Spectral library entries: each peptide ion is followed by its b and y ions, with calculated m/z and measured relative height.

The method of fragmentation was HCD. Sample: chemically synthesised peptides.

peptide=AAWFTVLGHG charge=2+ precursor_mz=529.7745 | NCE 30
m/z:143.081, int:16, label:b2
m/z:213.098, int:28, label:y2
m/z:270.120, int:41, label:y3
m/z:329.161, int:37, label:b3
m/z:383.204, int:38, label:y4
m/z:458.737, int:11, label:y8 2+
m/z:476.229, int:6, label:b4
m/z:482.272, int:30, label:y5
m/z:583.320, int:100, label:y6
m/z:730.388, int:97, label:y7
m/z:916.468, int:20, label:y8
m/z:987.505, int:2, label:y9

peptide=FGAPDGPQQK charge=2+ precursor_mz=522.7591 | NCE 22
m/z:147.113, int:3, label:y1
m/z:205.097, int:38, label:b2
m/z:275.171, int:3, label:y2
m/z:276.134, int:46, label:b3
m/z:373.187, int:1, label:b4
m/z:385.196, int:100, label:y7 2+
m/z:420.714, int:37, label:y8 2+
m/z:449.225, int:3, label:y9 2+
m/z:488.214, int:5, label:b5
m/z:500.283, int:3, label:y4
m/z:545.235, int:2, label:b6
m/z:557.304, int:12, label:y5
m/z:672.331, int:6, label:y6
m/z:769.384, int:85, label:y7
m/z:840.421, int:6, label:y8
m/z:897.442, int:11, label:y9
m/z:898.405, int:4, label:b9

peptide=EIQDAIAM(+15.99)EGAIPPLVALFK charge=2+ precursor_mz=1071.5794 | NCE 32
m/z:147.113, int:2, label:y1
m/z:243.134, int:2, label:b2
m/z:294.181, int:8, label:y2
m/z:371.193, int:6, label:b3
m/z:407.265, int:24, label:y3
m/z:478.302, int:31, label:y4
m/z:486.219, int:7, label:b4
m/z:557.257, int:17, label:b5
m/z:577.371, int:8, label:y5
m/z:670.341, int:4, label:b6
m/z:741.378, int:5, label:b7
m/z:787.508, int:7, label:y7
m/z:884.560, int:100, label:y8
m/z:997.644, int:6, label:y9
m/z:1017.456, int:1, label:b9
m/z:1125.703, int:7, label:y11
m/z:1254.746, int:5, label:y12
m/z:1401.781, int:1, label:y13
m/z:1472.818, int:3, label:y14

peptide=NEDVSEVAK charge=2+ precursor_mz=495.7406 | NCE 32
m/z:147.113, int:19, label:y1
m/z:218.150, int:43, label:y2
m/z:244.093, int:38, label:b2
m/z:316.684, int:3, label:y6 2+
m/z:317.218, int:29, label:y3
m/z:359.120, int:19, label:b3
m/z:446.261, int:19, label:y4
m/z:458.188, int:2, label:b4
m/z:533.293, int:96, label:y5
m/z:632.361, int:56, label:y6
m/z:747.388, int:100, label:y7
m/z:876.431, int:12, label:y8

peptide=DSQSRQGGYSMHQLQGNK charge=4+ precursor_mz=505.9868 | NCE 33
m/z:147.113, int:29, label:y1
m/z:203.066, int:29, label:b2
m/z:261.156, int:9, label:y2
m/z:318.177, int:28, label:y3
m/z:412.722, int:41, label:y7 2+
m/z:446.236, int:17, label:y4
m/z:478.243, int:12, label:y8 2+
m/z:483.230, int:3, label:y13 3+
m/z:521.759, int:28, label:y9 2+
m/z:535.263, int:12, label:y14 3+
m/z:559.320, int:34, label:y5
m/z:564.274, int:100, label:y15 3+
m/z:574.258, int:4, label:b5
m/z:603.290, int:13, label:y10 2+
m/z:606.960, int:60, label:y16 3+
m/z:631.801, int:12, label:y11 2+
m/z:635.971, int:13, label:y17 3+
m/z:660.312, int:14, label:y12 2+
m/z:687.378, int:34, label:y6
m/z:724.341, int:2, label:y13 2+
m/z:824.437, int:33, label:y7
m/z:955.478, int:7, label:y8
m/z:1042.510, int:3, label:y9

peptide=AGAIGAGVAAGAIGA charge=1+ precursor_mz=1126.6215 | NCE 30
m/z:200.103, int:15, label:b3
m/z:260.160, int:9, label:y3
m/z:313.187, int:35, label:b4
m/z:370.208, int:30, label:b5
m/z:388.219, int:6, label:y5
m/z:441.246, int:40, label:b6
m/z:459.256, int:12, label:y6
m/z:498.267, int:35, label:b7
m/z:597.336, int:90, label:b8
m/z:668.373, int:100, label:b9
m/z:686.383, int:4, label:y9
m/z:739.410, int:46, label:b10
m/z:796.431, int:50, label:b11
m/z:867.468, int:65, label:b12
m/z:980.552, int:16, label:b13
m/z:1037.574, int:4, label:b14